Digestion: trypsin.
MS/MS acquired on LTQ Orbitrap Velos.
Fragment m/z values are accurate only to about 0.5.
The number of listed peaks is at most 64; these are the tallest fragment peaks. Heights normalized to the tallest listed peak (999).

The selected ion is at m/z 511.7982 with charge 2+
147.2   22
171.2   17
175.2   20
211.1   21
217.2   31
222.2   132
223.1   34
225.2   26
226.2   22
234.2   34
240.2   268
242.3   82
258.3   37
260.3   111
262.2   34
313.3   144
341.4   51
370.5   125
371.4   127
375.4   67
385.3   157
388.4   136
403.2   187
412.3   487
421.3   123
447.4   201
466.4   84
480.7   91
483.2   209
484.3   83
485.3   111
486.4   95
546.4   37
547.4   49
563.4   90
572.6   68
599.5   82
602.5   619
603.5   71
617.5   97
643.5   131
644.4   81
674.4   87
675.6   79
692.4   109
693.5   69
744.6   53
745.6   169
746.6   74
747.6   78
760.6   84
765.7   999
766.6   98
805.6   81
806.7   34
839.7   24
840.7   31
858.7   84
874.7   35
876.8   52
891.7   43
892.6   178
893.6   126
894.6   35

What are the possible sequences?
EKYTLQLK
How sure: very high

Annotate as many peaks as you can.
- 147.2: y_1
- 240.2: b_2-H2O
- 242.3: y_2-H2O
- 258.3: b_2
- 260.3: y_2
- 371.4: y_3-NH3
- 388.4: y_3
- 403.2: b_3-H2O
- 421.3: b_3
- 447.4: y_7 2+
- 602.5: y_5
- 603.5: y_5 iso1
- 617.5: b_5-H2O
- 745.6: b_6-H2O
- 747.6: y_6-H2O
- 765.7: y_6
- 766.6: y_6 iso1
- 858.7: b_7-H2O